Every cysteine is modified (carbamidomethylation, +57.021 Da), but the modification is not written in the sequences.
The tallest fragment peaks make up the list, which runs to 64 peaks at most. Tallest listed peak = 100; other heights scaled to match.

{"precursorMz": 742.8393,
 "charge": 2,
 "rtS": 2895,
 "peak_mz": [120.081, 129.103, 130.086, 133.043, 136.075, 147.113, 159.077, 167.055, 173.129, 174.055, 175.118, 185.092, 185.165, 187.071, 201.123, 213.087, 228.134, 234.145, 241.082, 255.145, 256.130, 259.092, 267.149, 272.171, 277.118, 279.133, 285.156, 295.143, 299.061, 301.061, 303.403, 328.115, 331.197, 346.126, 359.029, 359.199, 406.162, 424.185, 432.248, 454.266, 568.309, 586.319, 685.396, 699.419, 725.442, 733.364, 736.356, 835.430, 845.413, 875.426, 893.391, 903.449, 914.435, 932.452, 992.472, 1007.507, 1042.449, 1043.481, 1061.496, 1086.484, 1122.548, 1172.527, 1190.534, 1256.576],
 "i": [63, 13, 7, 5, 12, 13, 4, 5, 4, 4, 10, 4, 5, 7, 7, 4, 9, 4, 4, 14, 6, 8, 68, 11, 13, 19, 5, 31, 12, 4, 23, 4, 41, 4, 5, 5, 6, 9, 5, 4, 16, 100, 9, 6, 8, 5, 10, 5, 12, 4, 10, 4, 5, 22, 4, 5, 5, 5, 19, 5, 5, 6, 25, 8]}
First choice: FFEESCVPGTPSK
Confidence: 99%
Modifications: only the fixed ones
Intensity explained: 68%
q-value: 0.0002
Order taken from the database: P8-G9
Fragment annotation:
120.081: F immonium
129.103: y1-H2O
130.086: y1-NH3
133.043: C(cam) immonium
147.113: y1
159.077: int GT
185.092: int PS
234.145: y2
241.082: int EE-H2O
256.130: int PGT
259.092: int EE
267.149: a2
277.118: int FE
295.143: b2
328.115: int EES-H2O
331.197: y3
346.126: int EES
406.162: int FEE
424.185: b3
432.248: y4
568.309: y6-H2O
586.319: y6
685.396: y7
845.413: y8
914.435: y9-H2O
932.452: y9
1043.481: y10-H2O
1061.496: y10
1172.527: y11-H2O
1190.534: y11

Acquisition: Proteins were proteolysed with trypsin. The fragments were produced by HCD.